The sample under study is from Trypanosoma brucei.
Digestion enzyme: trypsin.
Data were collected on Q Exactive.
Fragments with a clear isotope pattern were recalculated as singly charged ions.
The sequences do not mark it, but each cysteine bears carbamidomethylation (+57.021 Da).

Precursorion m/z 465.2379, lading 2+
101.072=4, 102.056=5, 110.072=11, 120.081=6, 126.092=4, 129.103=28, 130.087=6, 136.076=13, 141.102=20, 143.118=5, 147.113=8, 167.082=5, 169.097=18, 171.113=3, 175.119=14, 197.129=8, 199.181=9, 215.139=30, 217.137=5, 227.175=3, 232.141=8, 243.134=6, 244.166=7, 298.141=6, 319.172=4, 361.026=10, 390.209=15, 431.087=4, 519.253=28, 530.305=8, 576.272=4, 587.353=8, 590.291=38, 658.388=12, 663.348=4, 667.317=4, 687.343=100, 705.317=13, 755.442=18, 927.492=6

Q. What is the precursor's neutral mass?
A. Result 928.461 Da; calc: (m/z − 1.00728) × 2.

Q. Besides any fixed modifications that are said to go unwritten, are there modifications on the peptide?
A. No reportable modification.

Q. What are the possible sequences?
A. ELPAEASGR (0.99)

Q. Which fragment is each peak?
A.
m/z 687.343: y7
m/z 590.291: y6
m/z 215.139: a2
m/z 519.253: y5
m/z 141.102: int. PA-28
m/z 169.097: int. PA
m/z 390.209: y4
m/z 175.119: y1
m/z 232.141: y2
m/z 298.141: int. PAE
m/z 243.134: b2
m/z 102.056: a1
m/z 319.172: y3

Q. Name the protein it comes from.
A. Mu-adaptin 1, putative (Tb07.13M20.120, Q57YC8), residues 152 to 160.

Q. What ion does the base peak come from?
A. At m/z 687.343: y7, corresponding to the last 7 residues (PAEASGR), charge 1+.

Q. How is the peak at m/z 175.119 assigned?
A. The signal at m/z 175.119 corresponds to y1, namely the last residue (R), charge 1+.